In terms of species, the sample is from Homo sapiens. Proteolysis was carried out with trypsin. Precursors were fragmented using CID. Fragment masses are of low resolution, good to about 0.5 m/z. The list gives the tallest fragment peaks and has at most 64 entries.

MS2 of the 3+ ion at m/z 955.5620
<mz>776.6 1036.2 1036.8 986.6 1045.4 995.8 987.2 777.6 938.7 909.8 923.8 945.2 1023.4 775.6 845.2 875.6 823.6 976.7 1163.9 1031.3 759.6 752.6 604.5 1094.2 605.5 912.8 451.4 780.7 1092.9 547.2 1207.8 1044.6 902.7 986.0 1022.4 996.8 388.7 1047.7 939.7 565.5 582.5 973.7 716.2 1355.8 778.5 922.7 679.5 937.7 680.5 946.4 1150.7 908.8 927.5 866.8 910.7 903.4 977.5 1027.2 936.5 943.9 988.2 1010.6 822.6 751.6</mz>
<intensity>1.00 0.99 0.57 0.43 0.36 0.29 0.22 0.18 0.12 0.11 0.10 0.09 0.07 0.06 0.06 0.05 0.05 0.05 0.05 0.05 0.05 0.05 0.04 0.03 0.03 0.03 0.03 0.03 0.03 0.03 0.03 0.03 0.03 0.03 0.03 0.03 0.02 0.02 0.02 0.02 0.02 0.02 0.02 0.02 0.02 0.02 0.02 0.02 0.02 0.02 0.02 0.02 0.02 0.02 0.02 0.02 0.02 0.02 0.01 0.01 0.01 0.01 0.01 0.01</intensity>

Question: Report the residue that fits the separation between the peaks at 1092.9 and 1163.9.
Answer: Subtraction gives 71.0, which matches the residue mass of alanine (A) (71.0).

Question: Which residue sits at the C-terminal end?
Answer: Lysine, K.

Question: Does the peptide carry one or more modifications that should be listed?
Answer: Modified: yes (a TMTpro tag on the N-terminus, a TMTpro tag on K2 and a TMTpro tag on K18).

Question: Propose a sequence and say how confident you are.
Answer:
- (tmtpro)-EK(tmtpro)LIAPVAEEEATVPNNK(tmtpro), 99%

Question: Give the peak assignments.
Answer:
451.4 → y_1
565.5 → y_2
776.6 → y_4
875.6 → y_5
976.7 → y_6
1047.7 → y_7
1092.9 → b_4
1163.9 → b_5
582.5 → b_5++
716.2 → b_8++
780.7 → b_9++
845.2 → b_10++
909.8 → b_11++
945.2 → b_12++
995.8 → b_13++
1045.4 → b_14++
759.6 → y_4-NH3
986.6 → b_13-H2O++
1036.2 → b_14-H2O++
777.6 → y_4 iso1

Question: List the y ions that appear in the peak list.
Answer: y1, y2, y4, y5, y6 and y7.